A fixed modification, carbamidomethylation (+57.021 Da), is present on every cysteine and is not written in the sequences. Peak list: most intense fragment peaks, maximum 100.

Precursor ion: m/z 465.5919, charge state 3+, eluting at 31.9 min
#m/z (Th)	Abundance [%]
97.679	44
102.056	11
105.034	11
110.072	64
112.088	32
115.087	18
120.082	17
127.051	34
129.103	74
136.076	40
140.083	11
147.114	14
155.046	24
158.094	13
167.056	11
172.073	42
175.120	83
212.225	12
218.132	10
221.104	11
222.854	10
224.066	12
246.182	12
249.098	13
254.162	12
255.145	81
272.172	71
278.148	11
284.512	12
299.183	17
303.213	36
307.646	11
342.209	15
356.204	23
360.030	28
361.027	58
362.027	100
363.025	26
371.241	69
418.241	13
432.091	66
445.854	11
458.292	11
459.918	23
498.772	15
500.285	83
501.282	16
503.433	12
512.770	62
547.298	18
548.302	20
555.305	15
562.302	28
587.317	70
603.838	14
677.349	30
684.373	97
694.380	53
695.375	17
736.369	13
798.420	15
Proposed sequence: GNLRRNPSEVPR
Certainty: 99%
Modifications: none; Elemental formula: C57H99N23O18; Monoisotopic mass: 1393.7538 Da; Error: +0.0 ppm; Share of listed intensity explained: 50%; Cleavages seen: 8 of 11; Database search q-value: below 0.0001; Species: Leishmania tarentolae; Precursor neutral mass: 1393.754 Da; Residues the ladder does not order: G1-N2, L3-R5
What each peak is:
mz,ion
102.06,Imm-E
112.09,Imm-R-NH3
155.05,b_2-NH3
158.09,y_1-NH3
172.07,b_2
175.12,y_1
254.16,y_2-H2O
255.15,y_2-NH3
272.17,y_2
299.18,b_5 2+
356.20,b_6 2+
371.24,y_3
459.92,precursor-NH3 3+
500.29,y_4
512.77,b_9 2+
547.30,y_9-NH3 2+
562.30,b_10 2+
587.32,y_5
603.84,y_10-NH3 2+
684.37,y_6
694.38,b_6-NH3
798.42,y_7

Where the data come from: The study's record names Leishmania tarentolae and Trypanosoma cruzi cruzi. Protease used: trypsin. These are HCD spectra acquired on Q Exactive.